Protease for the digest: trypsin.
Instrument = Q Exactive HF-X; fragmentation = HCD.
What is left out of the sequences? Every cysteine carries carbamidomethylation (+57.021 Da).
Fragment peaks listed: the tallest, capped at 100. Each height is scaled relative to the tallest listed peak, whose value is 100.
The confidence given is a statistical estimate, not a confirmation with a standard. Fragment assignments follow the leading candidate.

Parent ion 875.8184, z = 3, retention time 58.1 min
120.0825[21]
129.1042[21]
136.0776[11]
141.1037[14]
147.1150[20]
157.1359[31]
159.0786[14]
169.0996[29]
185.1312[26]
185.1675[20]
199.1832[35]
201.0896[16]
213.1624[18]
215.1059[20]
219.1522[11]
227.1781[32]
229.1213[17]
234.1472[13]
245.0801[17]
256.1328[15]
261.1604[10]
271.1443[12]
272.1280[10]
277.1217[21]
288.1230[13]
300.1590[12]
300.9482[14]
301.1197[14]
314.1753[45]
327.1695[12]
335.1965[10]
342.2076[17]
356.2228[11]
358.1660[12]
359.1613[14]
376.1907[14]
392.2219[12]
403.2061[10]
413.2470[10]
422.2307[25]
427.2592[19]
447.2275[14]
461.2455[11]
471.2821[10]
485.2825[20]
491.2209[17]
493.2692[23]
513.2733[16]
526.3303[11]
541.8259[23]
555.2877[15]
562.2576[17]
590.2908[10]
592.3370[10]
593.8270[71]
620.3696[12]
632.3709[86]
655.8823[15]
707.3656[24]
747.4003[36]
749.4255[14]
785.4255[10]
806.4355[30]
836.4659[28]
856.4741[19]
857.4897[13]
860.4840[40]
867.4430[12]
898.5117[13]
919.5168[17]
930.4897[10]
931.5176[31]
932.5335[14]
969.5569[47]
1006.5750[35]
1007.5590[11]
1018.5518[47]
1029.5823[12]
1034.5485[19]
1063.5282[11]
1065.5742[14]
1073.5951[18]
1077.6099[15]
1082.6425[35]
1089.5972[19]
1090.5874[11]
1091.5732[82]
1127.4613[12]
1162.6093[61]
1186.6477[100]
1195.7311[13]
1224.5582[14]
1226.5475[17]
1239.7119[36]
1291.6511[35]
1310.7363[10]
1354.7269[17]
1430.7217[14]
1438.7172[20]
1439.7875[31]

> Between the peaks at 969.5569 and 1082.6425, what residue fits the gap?
The observed gap, 113.0856, agrees with the residue mass of leucine or isoleucine (L/I), 113.0841.

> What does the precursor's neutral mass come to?
From (m/z − 1.00728) × 3 we get 2624.433 Da.

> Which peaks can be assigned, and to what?
| m/z | ion |
|---|---|
| 147.12 | y1 +K |
| 234.15 | y2 +S |
| 335.20 | y3 +T |
| 422.23 | y4 +S |
| 632.37 | y6 +PI |
| 747.40 | y7 +D |
| 860.48 | y8 +L |
| 931.52 | y9 +A |
| 1018.55 | y10 +S |
| 1089.60 | y11 +A |
| 1186.65 | y12 +P |
| 593.83 | y12++ |
| 1430.72 | y14 +DE |
| 185.13 | b2 +AI |
| 403.21 | b4 +AM(+15.99) |
| 856.47 | b8 |
| 969.56 | b9 +L |
| 485.28 | b9++ |
| 1082.64 | b10 +L |
| 541.83 | b10++ |
| 1195.73 | b11 +L |
| 655.88 | b12++ +D |
| 129.10 | y1-H2O |
| 157.14 | a2 |
| 256.13 | internal PAS |
| 300.16 | internal ALD |
| 327.17 | internal PASA |
| 342.21 | internal DIL |
| 358.17 | internal LDE |
| 555.29 | internal PASALD |

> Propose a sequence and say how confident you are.
AIAM(+15.99)KPDILLLDEPASALDPISTSK
Match confidence: 99%
Probably co-isolated: VDVFEAGDIVDVTGTSK, charge 2, m/z 876.45; its peaks: b2 215.11, b3 314.18, y4 392.22, b4 461.25, y5 493.27, b5 590.29, y6 592.34, y7 707.37, y8 806.44, y9 919.52, y10 1034.55, y11 1091.57, y12 1162.61, y13 1291.65, y14 1438.72